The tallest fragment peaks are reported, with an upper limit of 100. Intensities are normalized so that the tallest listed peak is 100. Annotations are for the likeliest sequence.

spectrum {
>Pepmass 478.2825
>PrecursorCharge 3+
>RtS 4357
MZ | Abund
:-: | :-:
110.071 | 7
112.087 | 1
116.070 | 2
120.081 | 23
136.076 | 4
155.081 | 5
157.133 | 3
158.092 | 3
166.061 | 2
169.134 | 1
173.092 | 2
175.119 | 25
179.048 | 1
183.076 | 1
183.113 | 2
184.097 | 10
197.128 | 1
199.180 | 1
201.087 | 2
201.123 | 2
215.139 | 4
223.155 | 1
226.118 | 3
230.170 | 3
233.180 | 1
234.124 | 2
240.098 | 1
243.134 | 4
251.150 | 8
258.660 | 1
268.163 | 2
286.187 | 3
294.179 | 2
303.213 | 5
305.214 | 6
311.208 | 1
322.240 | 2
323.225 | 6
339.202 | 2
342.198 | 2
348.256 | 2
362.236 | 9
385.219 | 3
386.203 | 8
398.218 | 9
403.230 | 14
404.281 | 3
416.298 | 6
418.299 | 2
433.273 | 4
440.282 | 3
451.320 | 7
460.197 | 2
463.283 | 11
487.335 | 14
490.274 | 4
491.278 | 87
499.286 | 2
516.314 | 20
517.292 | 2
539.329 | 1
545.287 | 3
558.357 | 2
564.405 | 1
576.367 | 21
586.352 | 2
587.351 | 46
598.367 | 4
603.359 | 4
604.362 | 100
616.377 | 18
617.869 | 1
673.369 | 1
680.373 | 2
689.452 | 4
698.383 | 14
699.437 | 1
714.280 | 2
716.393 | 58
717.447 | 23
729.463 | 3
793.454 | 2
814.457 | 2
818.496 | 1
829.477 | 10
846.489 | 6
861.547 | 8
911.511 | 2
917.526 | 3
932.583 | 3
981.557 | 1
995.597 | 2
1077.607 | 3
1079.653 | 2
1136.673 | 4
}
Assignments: 175.119 = y1 +R; 403.230 = y2 +K(+100.02); 516.314 = y3 +I; 258.660 = y3²⁺; 587.351 = y4 +A; 294.179 = y4²⁺; 716.393 = y5 +E; 829.477 = y6 +L; 362.236 = b1 +(+304.21)-G; 491.278 = b2 +E; 604.362 = b3 +L; 717.447 = b4 +L; 846.489 = b5 +E; 917.526 = b6 +A; 158.092 = y1-NH3; 385.219 = y2-H2O; 386.203 = y2-NH3; 499.286 = y3-NH3; 698.383 = y5-H2O; 586.352 = b3-H2O; 699.437 = b4-H2O; 463.283 = a2; 576.367 = a3; 689.452 = a4; 818.496 = a5; 173.092 = int. EA-CO; 183.076 = int. EA-H2O; 201.087 = int. EA; 215.139 = int. EL-CO; 243.134 = int. EL; 112.087 = imm R-NH3; 305.214 = whole tag
Top candidate: (+304.21)-GELLEAIK(+100.02)R
Certainty: 90%
Matched intensity: 68%
Cleavages seen: 8 of 8
From protein: Superoxide dismutase [Mn], mitochondrial (Sod2, P07895)
Position in protein: 115-123
Neutral mass: 1431.826 Da

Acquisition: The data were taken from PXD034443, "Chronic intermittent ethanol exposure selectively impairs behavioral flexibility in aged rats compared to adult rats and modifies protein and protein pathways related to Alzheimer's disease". Organism: Rattus norvegicus. Sample details: material: hippocampus; time: young adult (8 weeks old at start); tmt mix: ethanol gavage and water gavage rats; fraction: 20. Proteins were cut into peptides with trypsin. Note that the instrument was Q Exactive HF.